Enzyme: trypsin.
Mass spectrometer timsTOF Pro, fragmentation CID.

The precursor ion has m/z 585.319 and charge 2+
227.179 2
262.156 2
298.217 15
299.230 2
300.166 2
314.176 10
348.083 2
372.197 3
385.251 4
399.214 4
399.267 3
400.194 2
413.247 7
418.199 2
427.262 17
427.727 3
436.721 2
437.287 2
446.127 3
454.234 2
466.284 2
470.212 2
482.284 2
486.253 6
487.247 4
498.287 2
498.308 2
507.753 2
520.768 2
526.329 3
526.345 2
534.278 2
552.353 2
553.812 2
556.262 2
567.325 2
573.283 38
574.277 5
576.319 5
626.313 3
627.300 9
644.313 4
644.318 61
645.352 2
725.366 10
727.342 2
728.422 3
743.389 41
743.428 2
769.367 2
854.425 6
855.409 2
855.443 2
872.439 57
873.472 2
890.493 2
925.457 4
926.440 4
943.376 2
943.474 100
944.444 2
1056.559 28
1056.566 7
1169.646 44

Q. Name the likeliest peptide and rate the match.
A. LLAEVASSHSR
Probability: 99%
Close rivals: none

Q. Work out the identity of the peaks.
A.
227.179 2 b2
262.156 2 y2
298.217 15 b3
299.230 2 unknown
300.166 2 unknown
314.176 10 internal LAE
348.083 2 unknown
372.197 3 y7++
385.251 4 unknown
399.214 4 y3
399.267 3 a4
400.194 2 unknown
413.247 7 internal LAEV
418.199 2 unknown
427.262 17 b4
427.727 3 unknown
436.721 2 y8++
437.287 2 unknown
446.127 3 unknown
454.234 2 unknown
466.284 2 unknown
470.212 2 unknown
482.284 2 unknown
486.253 6 y4
487.247 4 unknown
498.287 2 unknown
498.308 2 unknown
507.753 2 unknown
520.768 2 unknown
526.329 3 b5
526.345 2 unknown
534.278 2 unknown
552.353 2 unknown
553.812 2 unknown
556.262 2 y5-NH3
567.325 2 unknown
573.283 38 y5
574.277 5 unknown
576.319 5 precursor-H2O++
626.313 3 y6-H2O
627.300 9 y6-NH3
644.313 4 y6
644.318 61 unknown
645.352 2 unknown
725.366 10 unknown
727.342 2 unknown
728.422 3 unknown
743.389 41 y7
743.428 2 unknown
769.367 2 unknown
854.425 6 y8-H2O
855.409 2 y8-NH3
855.443 2 unknown
872.439 57 y8
873.472 2 unknown
890.493 2 b9-H2O
925.457 4 y9-H2O
926.440 4 y9-NH3
943.376 2 unknown
943.474 100 y9
944.444 2 unknown
1056.559 28 y10
1056.566 7 unknown
1169.646 44 precursor